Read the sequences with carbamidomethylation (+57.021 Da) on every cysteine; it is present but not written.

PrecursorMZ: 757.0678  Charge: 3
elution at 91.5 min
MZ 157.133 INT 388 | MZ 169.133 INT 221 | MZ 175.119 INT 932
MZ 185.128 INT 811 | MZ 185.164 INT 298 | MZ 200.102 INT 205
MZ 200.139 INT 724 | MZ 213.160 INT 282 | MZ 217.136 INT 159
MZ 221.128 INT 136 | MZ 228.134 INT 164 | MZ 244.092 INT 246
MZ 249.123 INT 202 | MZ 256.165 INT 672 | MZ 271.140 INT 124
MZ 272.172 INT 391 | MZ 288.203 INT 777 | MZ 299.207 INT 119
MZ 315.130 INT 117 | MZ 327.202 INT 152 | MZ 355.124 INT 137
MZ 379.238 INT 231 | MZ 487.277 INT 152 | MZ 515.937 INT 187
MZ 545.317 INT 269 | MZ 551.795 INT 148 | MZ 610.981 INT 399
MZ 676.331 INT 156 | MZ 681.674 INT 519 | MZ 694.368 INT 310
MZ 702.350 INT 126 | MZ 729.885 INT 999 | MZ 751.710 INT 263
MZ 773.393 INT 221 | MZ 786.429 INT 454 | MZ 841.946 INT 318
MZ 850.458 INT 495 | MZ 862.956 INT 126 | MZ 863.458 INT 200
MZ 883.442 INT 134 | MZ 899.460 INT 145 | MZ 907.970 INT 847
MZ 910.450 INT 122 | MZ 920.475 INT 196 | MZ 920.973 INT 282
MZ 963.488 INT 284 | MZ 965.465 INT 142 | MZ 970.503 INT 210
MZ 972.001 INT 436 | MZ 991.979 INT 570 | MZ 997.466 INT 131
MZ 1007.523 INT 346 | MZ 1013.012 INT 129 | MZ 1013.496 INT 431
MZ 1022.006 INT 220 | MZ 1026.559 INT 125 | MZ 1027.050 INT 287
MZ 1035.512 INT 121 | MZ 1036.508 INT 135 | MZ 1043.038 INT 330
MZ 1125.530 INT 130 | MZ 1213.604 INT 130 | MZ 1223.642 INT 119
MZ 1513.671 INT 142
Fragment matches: 175.12 [y1 +R] | 545.32 [y4 +VRD] | 694.37 [y13 2+] | 729.89 [y14 2+ +A] | 786.43 [y15 2+ +I] | 850.46 [y16 2+ +Q] | 907.97 [y17 2+ +D] | 972.00 [y18 2+ +Q] | 1007.52 [y19 2+ +A] | 1043.04 [y20 2+ +A] | 185.13 [b2 +LA] | 256.17 [b3 +A] | 327.20 [b4 +A] | 841.95 [y16-NH3 2+] | 899.46 [y17-NH3 2+] | 963.49 [y18-NH3 2+] | 157.13 [a2] | 299.21 [a4] | 200.10 [internal-AQ] | 244.09 [internal-QD] | 271.14 [internal-AAQ] | 315.13 [internal-AQD]
Candidate: LAAAQDQIASAEAAAVKDVRDR
Conf.: strong
Intensity explained: 47%
Backbone bonds with an ion: 10 of 21
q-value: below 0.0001
From protein: ATP synthase subunit b (atpF, Q5LNH2)
Organism: Ruegeria pomeroyi
Residues the ladder does not order: L1-A2, S10-D18, V19-D21

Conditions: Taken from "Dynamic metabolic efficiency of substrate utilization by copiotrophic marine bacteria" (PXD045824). Organisms in this study: Alteromonas macleodii and Ruegeria pomeroyi DSS-3. The sample: strain: DSS-3; material: cells; medium: glucose + acetate. Proteins were digested with trypsin. Acquired on Orbitrap Fusion.